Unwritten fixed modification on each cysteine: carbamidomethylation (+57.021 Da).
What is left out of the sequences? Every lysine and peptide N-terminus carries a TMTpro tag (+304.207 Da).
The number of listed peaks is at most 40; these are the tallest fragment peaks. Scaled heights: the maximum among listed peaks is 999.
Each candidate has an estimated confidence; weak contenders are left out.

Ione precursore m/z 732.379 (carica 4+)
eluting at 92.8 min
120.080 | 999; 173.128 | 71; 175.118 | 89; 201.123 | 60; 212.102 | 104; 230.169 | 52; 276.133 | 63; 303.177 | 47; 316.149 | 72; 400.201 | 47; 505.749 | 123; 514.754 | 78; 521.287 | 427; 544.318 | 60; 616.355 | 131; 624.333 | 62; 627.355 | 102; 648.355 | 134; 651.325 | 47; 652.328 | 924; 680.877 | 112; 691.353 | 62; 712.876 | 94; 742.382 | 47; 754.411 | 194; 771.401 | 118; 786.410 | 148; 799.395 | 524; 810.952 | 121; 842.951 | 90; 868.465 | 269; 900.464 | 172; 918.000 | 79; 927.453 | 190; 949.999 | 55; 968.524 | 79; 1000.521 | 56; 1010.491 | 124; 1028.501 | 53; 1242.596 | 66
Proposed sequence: TDMFQTVDLFEGKDM(ox)AAVQR, probability 0.99
Molecular formula: C115[13C]14H206N28[15N]4O40S2
Calculated monoisotopic mass: 2925.4862 Da
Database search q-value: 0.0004
Protein: Transgelin (TAGLN, Q01995)
Location: 109-128
Stretches of unproven order: T1-D2, G12-D14, A16-V18
Fragment ions:
120.080	imm. F
173.128	int TV-CO
175.118	y1
201.123	int TV
276.133	int FQ
303.177	y2
316.149	int TVD
521.287	b2
544.318	y5
616.355	y9-CH4SO²⁺
624.333	a3
627.355	y6-CH4SO
648.355	y9²⁺
652.328	b3
680.877	y10-CH4SO²⁺
691.353	y6
712.876	y10²⁺
742.382	y7-CH4SO
754.411	y11-CH4SO²⁺
771.401	a4
786.410	y11²⁺
799.395	b4
810.952	y12-CH4SO²⁺
842.951	y12²⁺
868.465	y13-CH4SO²⁺
900.464	y13²⁺
918.000	y14-CH4SO²⁺
927.453	b5
949.999	y14²⁺
968.524	y15-CH4SO²⁺
1000.521	y15²⁺
1010.491	b6-H2O
1028.501	b6
1242.596	b8

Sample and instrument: The sample originates from Homo sapiens. Enzyme: trypsin. Acquisition: HCD on Orbitrap Exploris 480.